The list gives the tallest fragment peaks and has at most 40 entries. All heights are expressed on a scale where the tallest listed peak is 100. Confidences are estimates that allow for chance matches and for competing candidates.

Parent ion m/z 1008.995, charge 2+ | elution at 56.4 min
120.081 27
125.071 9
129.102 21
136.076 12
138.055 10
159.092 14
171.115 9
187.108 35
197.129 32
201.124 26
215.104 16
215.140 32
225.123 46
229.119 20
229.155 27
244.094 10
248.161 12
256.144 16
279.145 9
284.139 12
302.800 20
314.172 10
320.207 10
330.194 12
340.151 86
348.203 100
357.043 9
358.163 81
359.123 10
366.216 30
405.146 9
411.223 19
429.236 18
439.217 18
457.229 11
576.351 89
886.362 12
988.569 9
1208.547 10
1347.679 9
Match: ELDVVDGGEDGQNIPLHPL [0.90]
Modified residues: none; Monoisotopic mass: 2015.9800 Da; Matched intensity: 70%; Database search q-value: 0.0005; Observed mass: 2015.975 Da; Specificity: one end was not made by the enzyme; Residues the ladder does not order: E1-D3, V5-D10, G11-I14, P15-L16, P18-L19
Fragment assignments:
348.203	y3-H2O
576.351	y5
340.151	b3-H2O
358.163	b3
225.123	b2-H2O
187.108	int(DV-CO)
215.140	a2
366.216	y3
229.155	y2
201.124	int(LD-CO)
229.119	int(LD)
439.217	b4-H2O
429.236	a4
215.104	int(DV)
457.229	b4
244.094	int(GGE)
314.172	int(DVV)
359.123	int(DGGE)
988.569	y9

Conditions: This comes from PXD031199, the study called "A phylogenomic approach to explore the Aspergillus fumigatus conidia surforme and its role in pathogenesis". Recorded for this sample: material: conidial surface peptides (trypsin shaving); medium: potato dextrose agar. Proteins were subjected to digestion with trypsin. The measurements were made on Q Exactive HF.